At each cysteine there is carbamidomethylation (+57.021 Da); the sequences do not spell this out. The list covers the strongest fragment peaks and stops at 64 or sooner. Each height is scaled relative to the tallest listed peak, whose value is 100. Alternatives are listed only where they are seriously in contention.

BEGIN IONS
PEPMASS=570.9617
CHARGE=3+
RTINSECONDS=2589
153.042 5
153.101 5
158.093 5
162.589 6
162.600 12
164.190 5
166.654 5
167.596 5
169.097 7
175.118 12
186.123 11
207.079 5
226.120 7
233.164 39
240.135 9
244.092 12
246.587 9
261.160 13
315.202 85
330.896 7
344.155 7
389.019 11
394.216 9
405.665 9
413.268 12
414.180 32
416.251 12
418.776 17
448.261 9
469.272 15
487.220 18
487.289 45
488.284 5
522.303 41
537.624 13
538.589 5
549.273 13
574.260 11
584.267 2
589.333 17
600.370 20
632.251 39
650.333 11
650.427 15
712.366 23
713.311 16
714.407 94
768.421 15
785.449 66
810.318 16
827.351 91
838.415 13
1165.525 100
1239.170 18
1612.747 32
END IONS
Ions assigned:
internal PA 169.097
b2 244.092
y3 315.202
b7-NH3++ 405.665
b7++ 414.180
y4 416.251
y5-H2O 469.272
b4 487.220
y5 487.289
b5 584.267
y6 600.370
b6 713.311
y7 714.407
y8-NH3 768.421
y8 785.449
b7-NH3 810.318
b7 827.351
Rank 1: DQKDPENVANLATPAK [high, 99%]
Modifications: none | Formula: C72H119N21O27 | Precursor error: +2.8 ppm | Bonds covered: 11 of 15 | Protein match: Calcium-dependent secretion activator 1-like isoform X1 (LOC113050438, A0A6P6KDG9) | Protein positions: 860-875 | Residues whose order the peaks leave open: D1-Q2, K3-D4, P14-K16

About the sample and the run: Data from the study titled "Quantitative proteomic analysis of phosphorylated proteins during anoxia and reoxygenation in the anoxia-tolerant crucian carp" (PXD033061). The specimen is from Carassius carassius. Conditions of this sample: material: brain; extract: phosphopeptides (TiO2 enrichment). The enzyme used for digestion was trypsin. What were the spectra measured on? Q Exactive.